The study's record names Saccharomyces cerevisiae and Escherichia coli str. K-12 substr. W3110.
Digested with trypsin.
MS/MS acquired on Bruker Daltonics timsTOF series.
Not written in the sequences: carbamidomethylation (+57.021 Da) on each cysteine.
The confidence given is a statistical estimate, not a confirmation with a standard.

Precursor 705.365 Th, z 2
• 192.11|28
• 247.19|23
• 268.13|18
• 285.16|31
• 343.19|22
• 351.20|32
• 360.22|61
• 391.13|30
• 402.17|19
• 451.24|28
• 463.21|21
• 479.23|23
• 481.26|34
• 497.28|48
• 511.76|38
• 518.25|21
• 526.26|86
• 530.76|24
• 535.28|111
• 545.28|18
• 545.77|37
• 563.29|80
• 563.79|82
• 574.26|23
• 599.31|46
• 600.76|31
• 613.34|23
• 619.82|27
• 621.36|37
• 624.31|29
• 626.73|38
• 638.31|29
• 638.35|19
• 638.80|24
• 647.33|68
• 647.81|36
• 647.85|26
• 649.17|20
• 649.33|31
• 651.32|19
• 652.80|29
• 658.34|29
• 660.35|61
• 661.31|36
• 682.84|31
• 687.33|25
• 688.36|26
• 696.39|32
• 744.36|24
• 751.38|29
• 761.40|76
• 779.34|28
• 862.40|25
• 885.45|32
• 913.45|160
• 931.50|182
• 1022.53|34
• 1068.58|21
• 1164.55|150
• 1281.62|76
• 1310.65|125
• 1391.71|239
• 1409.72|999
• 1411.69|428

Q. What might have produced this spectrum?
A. VNAGHGLTYHNVK (firm)

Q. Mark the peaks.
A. precursor 1409.72, y8 931.50, b9 913.45, b11 1164.55, y12 1310.65, y9-NH3++ 526.26, y10++ isotope 563.79, y10++ 563.29, y6 761.40, y12-NH3++ 647.33, y3 360.22, y5 660.35, y4 497.28, a9 885.45, b3 285.16, b7 649.33, y6-NH3 744.36, b5 479.23, b11-NH3++ 574.26, b6-H2O 518.25, internal TYH 402.17, b3-NH3 268.13

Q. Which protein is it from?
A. Pyridoxine 5'-phosphate synthase (pdxJ, P0A795, Escherichia coli), residues 189 to 201.

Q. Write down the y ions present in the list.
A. y3, y4, y5, y6, y8, y10 and y12.

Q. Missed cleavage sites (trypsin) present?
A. No.